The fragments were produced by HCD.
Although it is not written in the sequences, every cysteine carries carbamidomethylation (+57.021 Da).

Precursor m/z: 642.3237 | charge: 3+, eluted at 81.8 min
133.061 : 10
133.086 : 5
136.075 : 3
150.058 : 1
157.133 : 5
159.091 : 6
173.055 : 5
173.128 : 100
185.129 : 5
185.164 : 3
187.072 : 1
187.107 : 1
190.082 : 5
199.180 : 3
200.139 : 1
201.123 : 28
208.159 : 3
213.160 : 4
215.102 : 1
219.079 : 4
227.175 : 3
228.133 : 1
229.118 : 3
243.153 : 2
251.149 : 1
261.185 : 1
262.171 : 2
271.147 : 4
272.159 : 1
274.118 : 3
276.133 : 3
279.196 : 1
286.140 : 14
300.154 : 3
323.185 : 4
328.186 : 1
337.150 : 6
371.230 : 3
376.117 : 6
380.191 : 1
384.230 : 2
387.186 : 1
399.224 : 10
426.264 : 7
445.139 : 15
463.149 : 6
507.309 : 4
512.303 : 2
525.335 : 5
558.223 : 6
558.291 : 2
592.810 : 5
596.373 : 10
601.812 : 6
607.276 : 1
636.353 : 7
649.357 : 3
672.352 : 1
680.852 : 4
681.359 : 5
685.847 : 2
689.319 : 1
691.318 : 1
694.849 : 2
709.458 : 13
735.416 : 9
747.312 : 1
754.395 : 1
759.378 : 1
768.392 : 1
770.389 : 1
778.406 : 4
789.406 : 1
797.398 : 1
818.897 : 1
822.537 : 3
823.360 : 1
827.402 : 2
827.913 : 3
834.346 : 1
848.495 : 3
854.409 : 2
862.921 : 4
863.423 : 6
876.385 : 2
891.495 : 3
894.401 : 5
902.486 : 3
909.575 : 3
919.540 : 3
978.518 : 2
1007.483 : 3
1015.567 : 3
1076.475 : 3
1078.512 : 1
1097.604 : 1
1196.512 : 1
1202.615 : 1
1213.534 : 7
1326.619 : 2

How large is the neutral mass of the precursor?
It comes to 1923.949 Da, via (m/z − 1.00728) × 3.

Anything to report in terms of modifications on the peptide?
Modifications to report: none.

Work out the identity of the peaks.
173.128 a2+, 201.123 b2+, 286.140 int ADV, 133.061 y1+, 399.224 int LADV, 1213.534 y10+, 159.091 imm W, 337.150 y3+, 863.423 y15++ 13C, 157.133 int LA-CO, 190.082 y2+, 185.129 int LA, 173.055 y2-NH3+, 862.921 y15++, 213.160 int VI, 300.154 int LAD, 185.164 int VI-CO, 274.118 int SW, 227.175 int II, 199.180 int II-CO, 1076.475 y9+, 854.409 y15-NH3++, 1326.619 y11+, 827.402 y14++, 978.518 b9+, 834.346 y7+, 187.107 int DV-CO, 607.276 y10++, 215.102 int DV, 380.191 int IHE, 387.186 b4+, 251.149 int IH, 328.186 int DVI, 272.159 b3+, 1196.512 y10-NH3+, 818.897 y14-NH3++, 187.072 int AD, 747.312 y6+

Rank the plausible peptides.
SLADVIIHEISHSWFGN
Confidence in the match: 99%

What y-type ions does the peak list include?
y1, y2, y3, y6, y7, y9, y10, y11, y14 and y15.

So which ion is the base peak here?
m/z 173.128 represents a2+, namely the first 2 residues (SL), charge 1+, minus CO.